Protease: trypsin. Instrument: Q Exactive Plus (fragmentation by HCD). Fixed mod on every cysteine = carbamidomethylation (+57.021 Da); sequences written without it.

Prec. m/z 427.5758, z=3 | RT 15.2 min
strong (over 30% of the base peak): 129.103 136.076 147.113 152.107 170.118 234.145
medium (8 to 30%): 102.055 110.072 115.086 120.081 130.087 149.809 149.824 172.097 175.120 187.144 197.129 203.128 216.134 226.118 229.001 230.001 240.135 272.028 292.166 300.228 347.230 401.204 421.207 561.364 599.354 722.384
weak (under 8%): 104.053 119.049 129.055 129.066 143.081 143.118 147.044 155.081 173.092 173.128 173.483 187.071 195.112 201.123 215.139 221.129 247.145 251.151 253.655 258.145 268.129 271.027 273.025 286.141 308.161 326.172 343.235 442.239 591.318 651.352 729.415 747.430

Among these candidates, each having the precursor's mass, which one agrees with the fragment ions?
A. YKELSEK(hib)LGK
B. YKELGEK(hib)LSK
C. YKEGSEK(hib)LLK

Candidate B: YKELGEK(hib)LSK.

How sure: fairly confident
Identified fragments: {"102.055": "imm. E", "129.103": "y1-H2O", "130.087": "y1-NH3", "136.076": "imm. Y", "147.113": "y1", "216.134": "y2-H2O", "234.145": "y2", "292.166": "b2", "347.230": "y3", "401.204": "internal GEK(hib)", "421.207": "b3", "561.364": "y4", "591.318": "b5", "729.415": "y6-H2O", "747.430": "y6"}